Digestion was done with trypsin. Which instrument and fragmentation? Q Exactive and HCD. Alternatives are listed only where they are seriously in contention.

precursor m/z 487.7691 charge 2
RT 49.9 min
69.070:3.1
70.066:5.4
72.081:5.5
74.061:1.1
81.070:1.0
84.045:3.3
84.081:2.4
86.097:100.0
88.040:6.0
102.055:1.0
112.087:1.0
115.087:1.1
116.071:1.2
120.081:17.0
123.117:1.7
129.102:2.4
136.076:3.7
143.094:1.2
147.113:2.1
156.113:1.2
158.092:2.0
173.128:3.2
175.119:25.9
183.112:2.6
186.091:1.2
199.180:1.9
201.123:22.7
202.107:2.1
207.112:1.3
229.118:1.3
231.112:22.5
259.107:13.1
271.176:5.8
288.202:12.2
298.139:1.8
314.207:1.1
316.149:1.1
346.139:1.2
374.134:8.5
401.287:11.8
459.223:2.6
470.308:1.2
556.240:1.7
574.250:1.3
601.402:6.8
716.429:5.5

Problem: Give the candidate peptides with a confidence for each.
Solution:
  (-17.03)-QFDISLIR (0.99)

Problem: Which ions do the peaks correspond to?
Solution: a1 at 84.045; imm L/I at 86.097; imm D at 88.040; imm R-17 at 112.087; imm F at 120.081; y1-17 at 158.092; internal-IS-28 at 173.128; y1 at 175.119; internal-IS-18 at 183.112; internal-IS at 201.123; internal-DI at 229.118; a2 at 231.112; b2 at 259.107; y2-17 at 271.176; y2 at 288.202; internal-DIS-18 at 298.139; internal-ISL at 314.207; internal-DIS at 316.149; a3 at 346.139; b3 at 374.134; y3 at 401.287; y4-18 at 470.308; b5-18 at 556.240; b5 at 574.250; y5 at 601.402; y6 at 716.429

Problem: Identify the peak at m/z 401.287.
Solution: You are looking at y3 at m/z 401.287, which corresponds to the last 3 residues (LIR), charge 1+.